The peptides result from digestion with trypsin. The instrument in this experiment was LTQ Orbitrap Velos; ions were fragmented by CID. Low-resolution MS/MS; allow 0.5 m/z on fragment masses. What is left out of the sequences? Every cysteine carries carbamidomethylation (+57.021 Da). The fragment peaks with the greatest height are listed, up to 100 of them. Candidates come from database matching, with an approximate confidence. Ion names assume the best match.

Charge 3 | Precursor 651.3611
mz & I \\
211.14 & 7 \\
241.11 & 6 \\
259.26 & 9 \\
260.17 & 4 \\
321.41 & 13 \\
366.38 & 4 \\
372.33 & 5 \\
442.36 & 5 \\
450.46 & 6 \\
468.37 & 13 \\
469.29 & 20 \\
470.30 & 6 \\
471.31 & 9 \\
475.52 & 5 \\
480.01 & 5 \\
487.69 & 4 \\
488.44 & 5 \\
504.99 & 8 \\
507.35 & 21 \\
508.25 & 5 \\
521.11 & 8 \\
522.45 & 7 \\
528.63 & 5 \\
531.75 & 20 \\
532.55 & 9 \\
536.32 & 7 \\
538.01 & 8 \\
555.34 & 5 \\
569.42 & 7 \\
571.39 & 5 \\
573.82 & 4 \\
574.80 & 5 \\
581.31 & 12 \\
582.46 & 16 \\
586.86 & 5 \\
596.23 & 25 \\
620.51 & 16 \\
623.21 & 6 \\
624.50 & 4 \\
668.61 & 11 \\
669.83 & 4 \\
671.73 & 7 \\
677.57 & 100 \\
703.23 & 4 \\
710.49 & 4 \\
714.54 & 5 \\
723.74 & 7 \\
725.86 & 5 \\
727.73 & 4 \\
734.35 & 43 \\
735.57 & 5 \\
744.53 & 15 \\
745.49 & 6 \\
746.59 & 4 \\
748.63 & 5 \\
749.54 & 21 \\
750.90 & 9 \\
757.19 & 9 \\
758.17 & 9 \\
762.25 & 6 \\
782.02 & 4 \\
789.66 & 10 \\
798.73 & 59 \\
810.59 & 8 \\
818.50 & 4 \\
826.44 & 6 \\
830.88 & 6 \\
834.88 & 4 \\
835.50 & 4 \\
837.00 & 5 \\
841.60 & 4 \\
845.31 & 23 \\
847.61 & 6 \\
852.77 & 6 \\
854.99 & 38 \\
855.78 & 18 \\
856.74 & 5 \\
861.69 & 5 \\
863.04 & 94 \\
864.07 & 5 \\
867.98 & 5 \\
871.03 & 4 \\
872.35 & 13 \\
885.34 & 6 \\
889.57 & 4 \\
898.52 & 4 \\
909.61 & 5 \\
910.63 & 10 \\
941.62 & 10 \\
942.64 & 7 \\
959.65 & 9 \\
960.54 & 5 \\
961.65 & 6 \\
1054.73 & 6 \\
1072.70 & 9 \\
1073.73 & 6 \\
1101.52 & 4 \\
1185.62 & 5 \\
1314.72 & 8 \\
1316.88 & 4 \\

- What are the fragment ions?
  321.41 is y2, 450.46 is y3, 507.35 is y4, 620.51 is y5, 749.54 is y6, 488.44 is y8^2, 531.75 is y9^2, 596.23 is y10^2, 677.57 is y11^2, 734.35 is y12^2, 798.73 is y13^2, 863.04 is y14^2, 668.61 is y11-H2O^2, 789.66 is y13-H2O^2, 468.37 is b4-H2O, 469.29 is b4-NH3, 581.31 is b5-H2O, 582.46 is b5-NH3, 744.53 is b6-H2O, 1072.70 is b9-H2O, 1314.72 is b11-H2O, 470.30 is b4-NH3 isotope, 508.25 is y4 isotope, 1073.73 is b9-H2O isotope

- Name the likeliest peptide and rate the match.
  QVEELYQSLLELGEK[Label:13C(6)15N(2)]R[Label:13C(6)15N(4)], probability 99%

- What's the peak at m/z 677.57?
  The peak at m/z 677.57 comes from y11^2, that is, the last 11 residues (YQSLLELGEKR), charge 2+.

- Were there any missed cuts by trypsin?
  No, none.

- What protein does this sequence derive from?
  Spectrin alpha chain, non-erythrocytic 1 (Sptan1, P16546), residues 1068 to 1083.